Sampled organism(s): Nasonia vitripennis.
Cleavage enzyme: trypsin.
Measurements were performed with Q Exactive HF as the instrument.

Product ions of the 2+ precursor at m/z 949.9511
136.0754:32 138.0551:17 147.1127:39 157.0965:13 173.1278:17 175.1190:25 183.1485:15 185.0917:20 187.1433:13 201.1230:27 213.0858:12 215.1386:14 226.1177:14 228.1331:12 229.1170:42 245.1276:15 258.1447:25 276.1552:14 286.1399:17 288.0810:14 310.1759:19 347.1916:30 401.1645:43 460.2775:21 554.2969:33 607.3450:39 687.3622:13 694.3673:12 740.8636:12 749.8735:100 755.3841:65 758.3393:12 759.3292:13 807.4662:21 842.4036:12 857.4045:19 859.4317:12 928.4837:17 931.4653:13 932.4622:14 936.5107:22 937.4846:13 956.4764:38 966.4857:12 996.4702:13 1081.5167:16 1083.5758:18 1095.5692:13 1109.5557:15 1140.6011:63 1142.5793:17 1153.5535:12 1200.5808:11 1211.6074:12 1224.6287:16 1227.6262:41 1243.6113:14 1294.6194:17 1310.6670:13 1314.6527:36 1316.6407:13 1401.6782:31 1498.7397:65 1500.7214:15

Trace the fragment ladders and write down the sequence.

The precursor at m/z 949.9511, charge 2+, has a neutral mass of 1897.888 Da.

The y series goes from the C-terminus, and its starting value is water plus a proton (19.018):
y1 147.1127: +128.0949 = K
y2 276.1552: +129.0425 = E
y3 347.1916: +71.0364 = A
y4 460.2775: +113.0859 = L/I
y5 607.3450: +147.0675 = F
y7 807.4662: +200.1212 = possibly L/I + S, or T + V
y8 936.5107: +129.0445 = E
y9 1083.5758: +147.0651 = F
y10 1140.6011: +57.0253 = G
y11 1227.6262: +87.0251 = S
y12 1314.6527: +87.0265 = S
y13 1401.6782: +87.0255 = S
y14 1498.7397: +97.0615 = P
Intact peptide (MH+) less the final y ion: 400.16 = an unread stretch

The b-ion series, read from the N-terminus, with a start of 1.007 (one proton):
b2 229.1170: +228.1097 = possibly D + L/I, or E + V, or M + P
b3 286.1399: +57.0229 = G
b4 401.1645: +115.0246 = D
b? 759.3292: +358.1647 = an unread stretch

The steps fix [228.1097]GDPSSSGFE[200.1212]FLAEK, where a mass stands for residues that they leave open. Leu and Ile weigh the same, so both are written L.

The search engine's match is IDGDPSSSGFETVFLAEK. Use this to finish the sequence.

ID accounts for the 228.1097 gap (calc. 228.111).
TV accounts for the 200.1212 gap (calc. 200.116).
Whole peptide: calculated 1897.895 Da, measured 1897.888.

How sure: near certain, 99%
Fragment ions:
y1: 147.1127
y2: 276.1552
y3: 347.1916
y4: 460.2775
y5: 607.3450
y7: 807.4662
y8: 936.5107
y9: 1083.5758
y10: 1140.6011
y11: 1227.6262
y12: 1314.6527
y13: 1401.6782
y14: 1498.7397
y14(2+): 749.8735
b2: 229.1170
b3: 286.1399
b4: 401.1645
b8: 759.3292
y14-H2O(2+): 740.8636
a2: 201.1230
a3: 258.1447
int PS-CO: 157.0965
int PS: 185.0917
int DP: 213.0858
int DGD: 288.0810